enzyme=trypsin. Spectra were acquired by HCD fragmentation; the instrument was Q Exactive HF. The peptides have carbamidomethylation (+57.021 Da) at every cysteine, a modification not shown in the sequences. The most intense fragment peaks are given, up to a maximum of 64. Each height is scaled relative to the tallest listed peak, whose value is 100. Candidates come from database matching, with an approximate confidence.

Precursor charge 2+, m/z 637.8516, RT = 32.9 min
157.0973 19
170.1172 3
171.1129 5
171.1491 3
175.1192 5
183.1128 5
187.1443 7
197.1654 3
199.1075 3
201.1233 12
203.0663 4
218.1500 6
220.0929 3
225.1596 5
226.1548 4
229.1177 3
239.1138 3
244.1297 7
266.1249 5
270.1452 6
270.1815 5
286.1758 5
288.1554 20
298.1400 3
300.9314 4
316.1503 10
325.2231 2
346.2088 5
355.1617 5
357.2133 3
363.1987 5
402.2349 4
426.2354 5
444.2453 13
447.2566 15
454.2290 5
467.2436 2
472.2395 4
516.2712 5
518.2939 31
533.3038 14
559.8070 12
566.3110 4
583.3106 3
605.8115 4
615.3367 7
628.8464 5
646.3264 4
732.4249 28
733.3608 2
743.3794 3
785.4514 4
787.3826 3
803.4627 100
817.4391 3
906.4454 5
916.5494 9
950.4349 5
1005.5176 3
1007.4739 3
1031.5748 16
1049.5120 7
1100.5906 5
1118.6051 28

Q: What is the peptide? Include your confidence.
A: GVSDIAK[hydroxyisobutyryl]ATQAK
How sure: 90%

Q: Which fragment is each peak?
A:
- b2, 157.0973
- y2-NH3, 201.1233
- int. SD, 203.0663
- y2, 218.1500
- int. DI, 229.1177
- b3, 244.1297
- int. AK[hydroxyisobutyryl], 286.1758
- int. SDI-H2O, 298.1400
- int. SDI, 316.1503
- y3, 346.2088
- int. AK[hydroxyisobutyryl]A, 357.2133
- y7^2+, 402.2349
- a5, 444.2453
- y4, 447.2566
- b5-H2O, 454.2290
- b5, 472.2395
- y5, 518.2939
- y10^2+, 559.8070
- precursor-H2O^2+, 628.8464
- y6, 732.4249
- y7-H2O, 785.4514
- y7, 803.4627
- y8, 916.5494
- y9, 1031.5748
- y10-H2O, 1100.5906
- y10, 1118.6051